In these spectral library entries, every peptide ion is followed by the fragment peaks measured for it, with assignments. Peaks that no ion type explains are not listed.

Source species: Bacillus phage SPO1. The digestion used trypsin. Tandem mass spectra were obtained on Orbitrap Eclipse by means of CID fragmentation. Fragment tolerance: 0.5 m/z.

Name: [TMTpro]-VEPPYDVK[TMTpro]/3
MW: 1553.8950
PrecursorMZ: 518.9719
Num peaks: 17
364.16 110 b4^2
404.09 54 b1
434.11 383 y1-NH3
445.75 145 b5^2
451.11 772 y1
452.09 123 y1 M+1
502.79 899 b6^2 or y6-H2O^2
533.12 137 b2
534.03 25 b2 M+1
550.13 202 y2
551.15 98 y2 M+1
552.53 999 b7^2
665.11 88 y3
666.01 24 y3 M+1
890.21 40 b5
1005.26 71 b6
1006.41 28 b6 M+1
Conf.: high, 95%

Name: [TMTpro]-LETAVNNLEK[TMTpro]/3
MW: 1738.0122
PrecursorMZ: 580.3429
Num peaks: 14
409.59 127 b5^2
418.19 32 b1
451.11 833 y1
452.24 323 y1 M+1
461.30 242 y5^2
467.14 100 b6^2
523.90 999 b7^2
547.09 112 b2
571.32 427 b8-H2O^2
644.97 859 b9^2
648.12 57 b3
719.06 146 b4
818.11 263 b5
1046.41 30 b7
Conf.: very high, 99%

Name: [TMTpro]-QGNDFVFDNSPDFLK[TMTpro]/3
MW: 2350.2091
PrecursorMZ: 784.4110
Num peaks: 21
451.09 786 y1
452.24 144 y1 M+1
462.39 537 y5^2
505.83 98 y6^2
564.19 323 y2
565.19 104 y2 M+1
620.10 39 y8^2
693.95 287 y9^2
711.24 83 y3
712.39 40 y3 M+1
714.92 999 b10^2
719.12 45 b4
866.17 43 b5
894.60 435 b13^2
923.27 365 y5
931.39 72 y13^2
941.88 91 b14-H2O^2
951.11 748 b14^2
965.13 167 b6
966.01 77 b6 M+1
1428.33 124 b10
Conf.: very high, 99%

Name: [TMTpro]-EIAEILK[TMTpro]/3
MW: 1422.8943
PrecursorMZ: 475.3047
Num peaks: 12
282.73 143 y2^2
339.17 176 y3^2
374.34 163 b4^2
404.04 276 y4^2
430.76 904 b5^2
451.13 997 y1
452.21 147 y1 M+1
487.25 999 b6^2
564.13 310 y2
565.26 79 y2 M+1
618.15 42 b3
747.26 316 b4
Conf.: high, 90%

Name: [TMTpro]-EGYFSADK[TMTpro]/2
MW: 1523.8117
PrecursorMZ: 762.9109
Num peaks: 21
406.08 57 a1
434.22 238 b1 or y1-NH3
451.13 718 y1
491.13 37 b2
548.19 22 y2-H2O
566.14 99 y2
626.12 72 a3
637.13 109 y3
654.24 225 b3
724.20 264 y4
725.23 26 y4 M+1
753.77 179 p-H2O^2
773.27 40 a4
801.19 197 b4
871.14 260 y5 or b5-NH3
888.26 83 b5
959.27 132 b6
960.18 20 b6 M+1
1074.35 999 b7
1091.31 282 y7
1092.48 136 y7 M+1
Conf.: very high, 99%